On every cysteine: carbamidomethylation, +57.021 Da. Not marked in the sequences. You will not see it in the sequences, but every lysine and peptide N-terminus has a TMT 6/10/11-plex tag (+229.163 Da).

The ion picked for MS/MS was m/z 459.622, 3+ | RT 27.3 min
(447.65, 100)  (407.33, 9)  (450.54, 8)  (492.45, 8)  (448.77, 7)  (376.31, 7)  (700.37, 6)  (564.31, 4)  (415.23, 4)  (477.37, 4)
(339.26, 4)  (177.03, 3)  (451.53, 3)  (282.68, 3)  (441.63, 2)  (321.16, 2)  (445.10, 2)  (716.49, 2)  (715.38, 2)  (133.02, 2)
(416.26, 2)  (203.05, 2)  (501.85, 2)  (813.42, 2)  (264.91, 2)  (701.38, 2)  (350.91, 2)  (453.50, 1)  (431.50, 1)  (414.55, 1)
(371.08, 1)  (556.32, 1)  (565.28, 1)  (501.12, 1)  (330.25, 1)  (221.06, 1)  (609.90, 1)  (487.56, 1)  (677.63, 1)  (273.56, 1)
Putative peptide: DELIISTK (90%)
Theoretical neutral mass: 1375.8328 Da | Share of listed intensity explained: 25% | Cleavages seen: 4 of 7 | Protein match: L-glyceraldehyde 3-phosphate reductase (gpr, Q8X529) | Location: 90-97 | Protein's organism: Escherichia coli
Annotated peaks: 282.68 y(3)^2, 339.26 y(4)^2, 376.31 y(1), 407.33 b(5)^2, 441.63 b(6)-H2O^2, 477.37 y(2), 492.45 b(7)-H2O^2, 564.31 y(3), 565.28 y(3) 13C, 700.37 b(4), 701.38 b(4) 13C, 813.42 b(5)

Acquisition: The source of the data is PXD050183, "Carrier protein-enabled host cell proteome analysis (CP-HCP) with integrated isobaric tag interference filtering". Sampled organism(s): Escherichia coli. Experimental condition: strain: DH5-alpha; material: cell lysate digest; medium: LB broth. Enzyme: trypsin. These are CID spectra acquired on Orbitrap Fusion. Expect fragment mass errors of up to 0.5 m/z.